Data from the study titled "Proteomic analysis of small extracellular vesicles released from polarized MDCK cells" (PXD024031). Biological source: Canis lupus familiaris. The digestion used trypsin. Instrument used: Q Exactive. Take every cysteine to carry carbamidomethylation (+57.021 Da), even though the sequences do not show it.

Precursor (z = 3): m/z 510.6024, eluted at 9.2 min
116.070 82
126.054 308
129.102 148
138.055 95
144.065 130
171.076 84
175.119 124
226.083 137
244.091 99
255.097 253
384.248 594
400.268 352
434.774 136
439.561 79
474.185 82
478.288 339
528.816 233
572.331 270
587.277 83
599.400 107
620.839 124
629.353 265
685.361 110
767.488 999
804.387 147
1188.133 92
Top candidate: (+42.01)-TENSTSTPAAKPKR
Probability correct: 99%
Modifications: acetylation on the N-terminus
Calculated mass: 1528.7845 Da
Precursor error: +0.5 ppm
Backbone bonds with an ion: 10 of 13
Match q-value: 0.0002
Taxon: Canis lupus
Order taken from the database: P8-A9, A10-K11, P12-K13
Explained peaks:
116.070	a1
144.065	b1
175.119	y1
255.097	b2-H2O
384.248	y7++
400.268	y3
434.774	y8++
474.185	b4
478.288	y9++
528.816	y10++
572.331	y11++
599.400	y5
620.839	y12-NH3++
629.353	y12++
685.361	y13-NH3++
767.488	y7